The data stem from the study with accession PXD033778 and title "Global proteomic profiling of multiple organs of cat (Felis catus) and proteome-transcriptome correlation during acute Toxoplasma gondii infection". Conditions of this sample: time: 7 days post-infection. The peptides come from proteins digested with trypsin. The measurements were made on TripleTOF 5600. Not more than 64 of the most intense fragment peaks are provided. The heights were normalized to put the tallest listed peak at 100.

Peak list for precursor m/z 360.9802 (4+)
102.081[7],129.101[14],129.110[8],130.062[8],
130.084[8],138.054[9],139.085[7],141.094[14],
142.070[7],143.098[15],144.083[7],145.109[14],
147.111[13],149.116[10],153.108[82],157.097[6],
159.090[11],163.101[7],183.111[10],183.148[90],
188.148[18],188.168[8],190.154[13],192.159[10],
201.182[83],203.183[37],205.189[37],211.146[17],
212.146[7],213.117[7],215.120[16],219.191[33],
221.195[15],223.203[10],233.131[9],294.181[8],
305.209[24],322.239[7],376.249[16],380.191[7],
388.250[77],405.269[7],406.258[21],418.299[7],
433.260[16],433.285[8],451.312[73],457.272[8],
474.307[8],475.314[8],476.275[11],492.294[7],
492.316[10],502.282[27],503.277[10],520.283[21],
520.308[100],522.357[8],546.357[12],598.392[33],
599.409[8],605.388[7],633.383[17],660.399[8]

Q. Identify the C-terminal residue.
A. The residue is lysine (K).

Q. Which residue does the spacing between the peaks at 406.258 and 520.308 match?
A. The interval measures 114.050 and matches asparagine (N), residue mass 114.043.

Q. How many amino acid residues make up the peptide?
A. Number of residues: 7.

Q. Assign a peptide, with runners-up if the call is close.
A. (+304.21)-TNLPIFK(+304.21)
Posterior probability: 98%

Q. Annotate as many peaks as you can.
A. 451.312 = y1; 598.392 = y2; 406.258 = b1; 520.308 = b2; 633.383 = b3; 502.282 = b2-H2O; 503.277 = b2-NH3; 492.316 = a2; 605.388 = a3; 305.209 = tag ion

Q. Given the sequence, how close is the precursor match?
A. Theory gives m/z 360.9813; the error is then -3.1 ppm.

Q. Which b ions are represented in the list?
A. b1, b2 and b3.

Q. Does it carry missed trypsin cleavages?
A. There are none.